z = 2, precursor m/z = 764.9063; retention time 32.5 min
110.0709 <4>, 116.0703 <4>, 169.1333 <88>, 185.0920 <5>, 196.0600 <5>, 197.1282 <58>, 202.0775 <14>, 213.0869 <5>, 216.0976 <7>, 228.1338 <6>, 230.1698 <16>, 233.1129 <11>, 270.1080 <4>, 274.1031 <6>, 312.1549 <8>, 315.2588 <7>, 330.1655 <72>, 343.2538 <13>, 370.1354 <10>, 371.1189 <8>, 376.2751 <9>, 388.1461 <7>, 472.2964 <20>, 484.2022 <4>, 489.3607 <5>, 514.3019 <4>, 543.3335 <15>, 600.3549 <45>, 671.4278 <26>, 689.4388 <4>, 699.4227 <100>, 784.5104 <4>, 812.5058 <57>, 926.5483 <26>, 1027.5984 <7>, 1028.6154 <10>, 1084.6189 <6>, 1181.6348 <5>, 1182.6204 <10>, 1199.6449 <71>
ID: [+229.1629]-IEAGVINTGDPVD [near certain, 99%]
Modifications: a TMT 6/10/11-plex tag on the N-terminus
Elemental formula: C63[13C]4H110N15[15N]O24
Calculated monoisotopic mass: 1527.7983 Da
Mass error: -0.2 ppm
Matched intensity: 90%
Protein: Elongation factor Tu (tuf, A0A1Z3W546)
Position in protein: 240-252
Measured neutral mass: 1527.798 Da
Termini: one end was not made by the enzyme
Order not shown by the fragments: V12-D13
Peak identities:
mz,ion
169.13,internal-PV-CO
185.09,internal-DP-CO
197.13,internal-PV
213.09,internal-DP
216.10,internal-NT
228.13,internal-IN
230.17,intact tag
233.11,y2
270.11,internal-GDP
274.10,internal-TGD
312.15,y3-H2O
315.26,a1
330.17,y3
343.25,b1
388.15,internal-NTGD
472.30,b2
484.20,y5-H2O
543.33,b3
600.35,b4
671.43,a5
699.42,b5
784.51,a6
812.51,b6
926.55,b7
1027.60,b8
1084.62,b9
1181.63,b10-H2O
1182.62,b10-NH3
1199.64,b10

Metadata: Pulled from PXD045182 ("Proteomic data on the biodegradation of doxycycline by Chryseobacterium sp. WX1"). The sample analysed here came from Chryseobacterium sp. P567. The sample: strain: WX1; material: cells; time: 24 h; medium: doxycycline degradation medium. The proteins underwent trypsin digestion. Fragmentation was carried out by HCD, with Orbitrap Exploris 480 as the instrument.